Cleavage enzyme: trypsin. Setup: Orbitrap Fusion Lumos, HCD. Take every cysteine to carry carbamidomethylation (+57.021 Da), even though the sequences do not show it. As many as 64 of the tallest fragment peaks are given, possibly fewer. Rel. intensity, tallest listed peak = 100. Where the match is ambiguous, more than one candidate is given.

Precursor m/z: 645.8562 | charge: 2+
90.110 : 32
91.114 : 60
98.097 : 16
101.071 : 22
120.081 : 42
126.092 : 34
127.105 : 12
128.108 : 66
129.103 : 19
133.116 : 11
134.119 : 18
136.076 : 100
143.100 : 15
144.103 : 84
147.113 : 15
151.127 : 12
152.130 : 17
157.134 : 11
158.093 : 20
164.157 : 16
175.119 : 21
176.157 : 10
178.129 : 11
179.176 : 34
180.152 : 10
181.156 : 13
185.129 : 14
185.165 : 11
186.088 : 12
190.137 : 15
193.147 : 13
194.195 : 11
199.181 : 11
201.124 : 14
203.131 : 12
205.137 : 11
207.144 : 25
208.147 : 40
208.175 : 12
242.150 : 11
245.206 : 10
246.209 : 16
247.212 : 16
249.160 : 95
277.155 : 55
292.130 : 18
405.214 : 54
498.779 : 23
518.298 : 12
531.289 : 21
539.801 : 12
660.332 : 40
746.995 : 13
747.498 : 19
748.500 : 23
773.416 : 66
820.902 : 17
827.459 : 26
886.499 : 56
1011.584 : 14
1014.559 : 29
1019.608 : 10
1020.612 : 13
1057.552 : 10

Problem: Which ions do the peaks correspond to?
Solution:
- 175.119: y1
- 531.289: y4
- 660.332: y5
- 773.416: y6
- 886.499: y7
- 292.130: b2
- 405.214: b3
- 518.298: b4
- 158.093: y1-NH3
- 101.071: a1
- 136.076: immonium Y

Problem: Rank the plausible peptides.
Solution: QYLIIEEINR, 99%

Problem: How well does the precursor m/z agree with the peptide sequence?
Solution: Computed m/z 645.8563, giving -0.1 ppm error.

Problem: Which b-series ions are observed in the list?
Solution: b2, b3 and b4.

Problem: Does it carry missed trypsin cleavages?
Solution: No.

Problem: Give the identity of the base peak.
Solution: At m/z 136.076 the ion is immonium Y, which denotes the immonium ion of tyrosine.